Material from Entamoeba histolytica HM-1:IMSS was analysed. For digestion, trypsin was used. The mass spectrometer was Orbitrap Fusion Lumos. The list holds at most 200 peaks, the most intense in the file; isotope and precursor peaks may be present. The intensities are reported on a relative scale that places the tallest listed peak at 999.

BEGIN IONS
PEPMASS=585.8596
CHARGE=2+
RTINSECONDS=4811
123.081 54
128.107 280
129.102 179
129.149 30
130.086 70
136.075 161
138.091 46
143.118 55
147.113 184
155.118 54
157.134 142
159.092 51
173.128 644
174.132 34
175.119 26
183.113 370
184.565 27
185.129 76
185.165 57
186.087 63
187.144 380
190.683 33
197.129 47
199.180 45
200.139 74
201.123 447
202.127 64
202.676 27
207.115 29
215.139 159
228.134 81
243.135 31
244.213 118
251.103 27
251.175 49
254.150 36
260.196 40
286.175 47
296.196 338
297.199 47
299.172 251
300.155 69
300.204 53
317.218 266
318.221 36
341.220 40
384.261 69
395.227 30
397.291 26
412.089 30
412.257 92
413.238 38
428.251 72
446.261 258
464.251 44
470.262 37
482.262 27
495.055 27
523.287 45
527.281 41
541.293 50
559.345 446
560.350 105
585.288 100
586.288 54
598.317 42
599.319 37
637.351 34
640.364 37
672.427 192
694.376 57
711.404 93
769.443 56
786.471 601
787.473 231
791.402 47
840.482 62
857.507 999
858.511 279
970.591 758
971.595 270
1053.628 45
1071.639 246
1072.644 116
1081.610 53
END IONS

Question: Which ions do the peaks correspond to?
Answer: y1 = 147.11, y2 = 260.20, y3 = 317.22, y4 = 446.26, y5 = 559.35, y6 = 672.43, y7 = 786.47, y8 = 857.51, y9 = 970.59, y10 = 1071.64, b2 = 201.12, y1-H2O = 129.10, y1-NH3 = 130.09, y4-H2O = 428.25, y7-NH3 = 769.44, y8-NH3 = 840.48, y10-H2O = 1053.63, b2-H2O = 183.11, b3-H2O = 296.20, b5-NH3 = 482.26, a2 = 173.13, int(LA-CO) = 157.13, int(LA) = 185.13, int(AN) = 186.09, int(TL-CO) = 187.14, int(TL-H2O) = 197.13, int(NI-CO) = 200.14, int(TL) = 215.14, int(NI) = 228.13, int(IE) = 243.14, int(TLA) = 286.18, int(LAN) = 299.17, int(IEG) = 300.16, int(NII) = 341.22, int(LANI) = 412.26, int(IIEG) = 413.24, int(NIIE) = 470.26, a2 isotope = 174.13, b2 isotope = 202.13, b3-H2O isotope = 297.20, y3 isotope = 318.22, y5 isotope = 560.35, y7 isotope = 787.47, y8 isotope = 858.51, y9 isotope = 971.60, y10 isotope = 1072.64

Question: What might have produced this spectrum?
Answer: VTLANIIEGIK, probability 0.99

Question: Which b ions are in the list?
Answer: b2.